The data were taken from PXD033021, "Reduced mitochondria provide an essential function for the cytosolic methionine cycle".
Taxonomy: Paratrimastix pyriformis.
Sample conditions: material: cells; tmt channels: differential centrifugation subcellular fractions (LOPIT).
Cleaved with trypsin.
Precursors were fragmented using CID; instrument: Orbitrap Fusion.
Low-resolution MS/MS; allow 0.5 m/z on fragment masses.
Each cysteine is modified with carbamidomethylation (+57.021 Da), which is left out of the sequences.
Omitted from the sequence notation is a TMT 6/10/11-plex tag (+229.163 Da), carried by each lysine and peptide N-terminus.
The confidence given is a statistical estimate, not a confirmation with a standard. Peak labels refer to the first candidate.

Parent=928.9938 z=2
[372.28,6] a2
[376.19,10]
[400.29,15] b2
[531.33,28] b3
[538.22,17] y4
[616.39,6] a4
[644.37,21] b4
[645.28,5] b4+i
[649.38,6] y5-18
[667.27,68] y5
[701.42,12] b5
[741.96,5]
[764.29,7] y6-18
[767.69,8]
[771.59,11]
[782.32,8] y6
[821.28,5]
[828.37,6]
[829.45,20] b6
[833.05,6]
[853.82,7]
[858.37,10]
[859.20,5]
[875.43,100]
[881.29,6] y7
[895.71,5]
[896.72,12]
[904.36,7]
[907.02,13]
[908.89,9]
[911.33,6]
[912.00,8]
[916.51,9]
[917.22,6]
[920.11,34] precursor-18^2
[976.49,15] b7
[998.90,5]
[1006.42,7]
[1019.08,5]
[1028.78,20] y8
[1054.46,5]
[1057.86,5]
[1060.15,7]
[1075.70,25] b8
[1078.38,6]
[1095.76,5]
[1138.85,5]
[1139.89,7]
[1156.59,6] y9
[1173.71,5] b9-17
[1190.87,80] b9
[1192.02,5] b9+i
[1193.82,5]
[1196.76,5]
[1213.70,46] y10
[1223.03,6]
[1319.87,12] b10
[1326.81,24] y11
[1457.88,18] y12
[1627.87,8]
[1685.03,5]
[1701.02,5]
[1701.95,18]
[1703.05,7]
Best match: GLMLGQFVDEYTVR - confident, 99%
Theoretical neutral mass: 1855.9705 Da
Precursor error: +1.4 ppm
Bond coverage: 9 of 13
Taxon: Paratrimastix pyriformis
Neutral mass: 1855.973 Da
Cleavage: one end was not made by the enzyme